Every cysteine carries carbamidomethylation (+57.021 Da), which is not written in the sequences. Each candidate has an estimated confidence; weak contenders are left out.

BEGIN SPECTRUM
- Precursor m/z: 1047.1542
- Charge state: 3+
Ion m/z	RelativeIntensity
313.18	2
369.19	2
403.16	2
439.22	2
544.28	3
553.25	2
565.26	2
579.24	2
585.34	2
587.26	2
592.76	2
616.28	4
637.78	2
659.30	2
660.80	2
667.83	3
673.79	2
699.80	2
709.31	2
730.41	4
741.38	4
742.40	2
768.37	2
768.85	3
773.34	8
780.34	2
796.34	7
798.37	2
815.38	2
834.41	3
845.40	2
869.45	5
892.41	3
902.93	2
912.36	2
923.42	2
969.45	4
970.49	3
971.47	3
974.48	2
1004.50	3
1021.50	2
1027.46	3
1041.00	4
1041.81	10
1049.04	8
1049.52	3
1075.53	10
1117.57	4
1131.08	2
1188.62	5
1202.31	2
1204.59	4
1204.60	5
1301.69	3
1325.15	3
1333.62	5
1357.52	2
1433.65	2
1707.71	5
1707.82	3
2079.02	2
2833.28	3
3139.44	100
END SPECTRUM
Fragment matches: y7 741.38, y8 +Q 869.45, y9 +T 970.49, y10 +F 1117.57, y11 +S 1204.59, y12 +E 1333.62, y14(2+) +YV 798.37, b6 579.24, b15 1707.71, y19-NH3(2+) 1075.53, b13-H2O(2+) 699.80
Suggested sequence: AYAAN[Deamidated]SHQEQMLAQYVESFTQGSIEAHK, about even, 55%; alternatively AYAANSHQEQMLAQ[Deamidated]YVESFTQGSIEAHK, less likely, 10%; alternatively AYAANSHQEQ[Deamidated]MLAQYVESFTQGSIEAHK, less likely, 5%; alternatively AYAANSHQ[Deamidated]EQMLAQYVESFTQGSIEAHK, less likely, 5%; alternatively something unlisted, less likely, 25%
Observed mass: 3138.441 Da

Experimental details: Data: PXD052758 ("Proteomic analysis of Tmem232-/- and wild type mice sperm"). The sample under study is from Mus musculus. Recorded for this sample: material: sperm from caudal epididymis; time: 8 weeks old; multiplexed genotypes: Tmem232 knockout and wild type. Digestion protease: trypsin. The instrument in this experiment was timsTOF Pro. Note that fragments of known charge are reported as if singly charged.